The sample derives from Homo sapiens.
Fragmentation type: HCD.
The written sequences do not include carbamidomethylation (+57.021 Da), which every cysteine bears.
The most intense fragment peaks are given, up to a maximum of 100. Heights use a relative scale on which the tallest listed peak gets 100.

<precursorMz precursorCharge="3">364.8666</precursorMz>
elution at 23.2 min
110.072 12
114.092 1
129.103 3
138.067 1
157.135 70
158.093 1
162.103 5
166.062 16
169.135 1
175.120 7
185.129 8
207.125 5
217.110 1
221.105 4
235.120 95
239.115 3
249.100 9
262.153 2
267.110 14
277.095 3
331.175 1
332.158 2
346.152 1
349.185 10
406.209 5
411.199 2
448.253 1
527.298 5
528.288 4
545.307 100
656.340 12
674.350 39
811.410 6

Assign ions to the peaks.
y1 = 175.120; y2 = 262.153; y3 = 349.185; y4 = 448.253; y5 = 545.307; y6 = 674.350; y7 = 811.410; y7^2+ = 406.209; b2 = 185.129; y1-NH3 = 158.093; y3-H2O = 331.175; y3-NH3 = 332.158; y5-H2O = 527.298; y6-H2O = 656.340; a2 = 157.135; internal PH-CO = 207.125; internal PH = 235.120; internal HE-CO = 239.115; internal HE-H2O = 249.100; internal HE = 267.110; imm(H) = 110.072

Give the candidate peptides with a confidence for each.
AIPHEPVSSR 0.99

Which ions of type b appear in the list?
b2.